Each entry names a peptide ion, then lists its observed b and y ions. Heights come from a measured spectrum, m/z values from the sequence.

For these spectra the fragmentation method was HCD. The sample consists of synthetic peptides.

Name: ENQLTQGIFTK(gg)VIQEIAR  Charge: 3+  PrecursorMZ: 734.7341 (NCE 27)
175.1190; 70 [y1+]
244.0928; 70 [b2+]
246.1561; 100 [y2+]
359.2401; 70 [y3+]
372.1514; 200 [b3+]
485.2354; 90 [b4+]
488.2827; 200 [y4+]
535.8195; 160 [y8++]
586.3433; 240 [y9++]
616.3413; 539 [y5+]
659.8775; 270 [y10++]
716.4196; 80 [y11++]
729.4254; 589 [y6+]
744.9303; 370 [y12++]
808.9596; 230 [y13++]
828.4938; 330 [y7+]
859.4834; 999 [y14++]
884.4472; 70 [b8+]
916.0255; 420 [y15++]
980.0547; 280 [y16++]
1070.6317; 110 [y8+]
1171.6793; 140 [y9+]
1318.7478; 180 [y10+]
1488.8533; 70 [y12+]

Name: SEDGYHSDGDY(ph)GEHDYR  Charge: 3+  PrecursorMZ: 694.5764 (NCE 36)
175.1190; 140 [y1+]
217.0819; 210 [b2+]
295.6377; 220 [y4++]
332.1089; 30 [b3+]
338.1823; 999 [y2+]
388.6697; 60 [y6++]
389.1303; 60 [b4+]
453.2092; 170 [y3+]
510.1846; 190 [y7++]
567.6981; 20 [y8++]
590.2681; 250 [y4+]
596.2087; 110 [y9++]
653.7222; 30 [y10++]
689.2526; 30 [b6+]
697.2383; 100 [y11++]
719.3107; 60 [y5+]
765.7677; 130 [y12++]
776.3322; 150 [y6+]
847.2994; 70 [y13++]
933.3235; 30 [y15++]
1019.3619; 120 [y7+]
1063.3599; 70 [b10+]
1191.4103; 120 [y9+]
1306.4373; 60 [y10+]
1393.4692; 80 [y11+]

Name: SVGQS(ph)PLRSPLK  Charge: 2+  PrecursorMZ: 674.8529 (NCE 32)
147.1128; 939 [y1+]
187.1077; 420 [b2+]
244.1292; 160 [b3+]
260.1969; 240 [y2+]
357.2496; 320 [y3+]
372.1878; 70 [b4+]
405.7634; 190 [y7++]
444.2816; 400 [y4+]
581.8026; 320 [y10++]
600.3828; 130 [y5+]
810.5196; 999 [y7+]
905.4241; 250 [b8+]
977.5179; 120 [y8+]
1162.5980; 150 [y10+]
1202.5929; 190 [b11+]

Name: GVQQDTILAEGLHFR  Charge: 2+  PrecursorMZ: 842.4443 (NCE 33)
157.0972; 150 [b2+]
175.1190; 170 [y1+]
285.1557; 200 [b3+]
322.1874; 130 [y2+]
413.2143; 50 [b4+]
459.2463; 140 [y3+]
572.3303; 50 [y4+]
629.3518; 350 [y5+]
755.3884; 170 [b14++]
758.3944; 260 [y6+]
829.4315; 729 [y7+]
942.5156; 999 [y8+]
1055.5996; 360 [y9+]
1156.6473; 380 [y10+]
1271.6743; 430 [y11+]
1399.7328; 260 [y12+]

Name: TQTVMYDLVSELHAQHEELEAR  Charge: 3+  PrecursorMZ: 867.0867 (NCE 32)
175.1190; 260 [y1+]
230.1135; 999 [b2+]
246.1561; 290 [y2+]
331.1612; 260 [b3+]
430.2296; 130 [b4+]
488.2827; 90 [y4+]
610.2944; 180 [y10++]
617.3253; 160 [y5+]
666.8364; 120 [y11++]
746.3679; 150 [y6+]
774.8737; 410 [y13++]
824.4079; 270 [y14++]
880.9500; 480 [y15++]
883.4268; 380 [y7+]
938.4634; 460 [y16++]
1011.4854; 390 [y8+]
1019.9951; 849 [y17++]
1082.5225; 679 [y9+]
1085.5153; 959 [y18++]
1135.0496; 320 [y19++]
1185.5734; 609 [y20++]
1219.5814; 689 [y10+]
1332.6655; 280 [y11+]
1461.7081; 190 [y12+]
1548.7401; 490 [y13+]
1647.8085; 160 [y14+]

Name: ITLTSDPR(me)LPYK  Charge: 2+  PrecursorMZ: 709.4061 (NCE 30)
147.1128; 40 [y1+]
215.1390; 240 [b2+]
394.2449; 60 [y6++]
407.2289; 70 [y3+]
429.2708; 50 [b4+]
545.7982; 100 [y9++]
602.3402; 240 [y10++]
631.3297; 40 [b6+]
652.8641; 220 [y11++]
787.4825; 999 [y6+]
898.4993; 20 [b8+]
902.5094; 40 [y7+]
989.5414; 110 [y8+]
1011.5833; 30 [b9+]
1090.5891; 230 [y9+]
1203.6732; 160 [y10+]
1271.6995; 20 [b11+]
1304.7208; 40 [y11+]

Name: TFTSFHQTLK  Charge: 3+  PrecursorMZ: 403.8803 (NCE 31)
147.1128; 979 [y1+]
249.1234; 400 [b2+]
260.1969; 270 [y2+]
313.6847; 609 [y5++]
350.1711; 30 [b3+]
361.2445; 300 [y3+]
387.2189; 470 [y6++]
430.7349; 579 [y7++]
437.2031; 20 [b4+]
481.2587; 569 [y8++]
489.3031; 549 [y4+]
554.7929; 40 [y9++]
584.2715; 70 [b5+]
626.3621; 999 [y5+]
773.4304; 519 [y6+]
849.3890; 30 [b7+]
860.4625; 440 [y7+]
961.5101; 100 [y8+]

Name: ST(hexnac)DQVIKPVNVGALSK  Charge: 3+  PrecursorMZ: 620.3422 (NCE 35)
147.1128; 230 [y1+]
234.1448; 420 [y2+]
347.2289; 150 [y3+]
418.2660; 100 [y4+]
475.2875; 210 [y5+]
506.8111; 40 [y10++]
574.3559; 80 [y6+]
688.3988; 150 [y7+]
734.4301; 90 [y14++]
787.4672; 40 [y8+]
884.5200; 999 [y9+]
886.4937; 50 [y15++]
1012.6149; 480 [y10+]
1125.6990; 330 [y11+]
1224.7675; 140 [y12+]

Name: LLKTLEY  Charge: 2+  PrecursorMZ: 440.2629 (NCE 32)
182.0812; 999 [y1+]
227.1754; 120 [b2+]
311.1237; 70 [y2+]
355.2704; 60 [b3+]
424.2078; 40 [y3+]
456.3181; 160 [b4+]
525.2555; 30 [y4+]
569.4021; 90 [b5+]
653.3505; 559 [y5+]
698.4447; 100 [b6+]
766.4345; 240 [y6+]

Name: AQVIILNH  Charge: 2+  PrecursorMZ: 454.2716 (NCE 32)
156.0768; 400 [y1+]
200.1030; 999 [b2+]
270.1197; 460 [y2+]
299.1714; 190 [b3+]
305.1896; 10 [y5++]
383.2037; 350 [y3+]
412.2554; 20 [b4+]
496.2878; 300 [y4+]
609.3719; 230 [y5+]
708.4403; 200 [y6+]

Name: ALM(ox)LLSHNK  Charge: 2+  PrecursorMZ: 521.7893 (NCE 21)
147.1128; 40 [y1+]
185.1284; 220 [b2+]
261.1557; 260 [y2+]
332.1638; 470 [b3+]
398.2146; 140 [y3+]
429.7287; 999 [y7++]
445.2479; 290 [b4+]
485.2467; 599 [y4+]
486.2708; 210 [y8++]
558.3320; 180 [b5+]
598.3307; 360 [y5+]
645.3640; 30 [b6+]
711.4148; 629 [y6+]
782.4229; 100 [b7+]
858.4502; 500 [y7+]
896.4658; 80 [b8+]

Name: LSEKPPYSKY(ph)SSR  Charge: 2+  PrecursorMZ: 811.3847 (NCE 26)
175.1190; 10 [y1+]
201.1234; 10 [b2+]
330.1660; 80 [b3+]
458.2609; 200 [b4+]
555.3137; 60 [b5+]
582.7579; 340 [y9++]
592.2126; 20 [y4+]
646.8054; 260 [y10++]
711.3267; 70 [y11++]
754.8427; 80 [y12++]
807.3397; 50 [y6+]
815.4298; 10 [b7+]
970.4030; 20 [y7+]
1030.5568; 10 [b9+]
1067.4558; 90 [y8+]
1164.5085; 999 [y9+]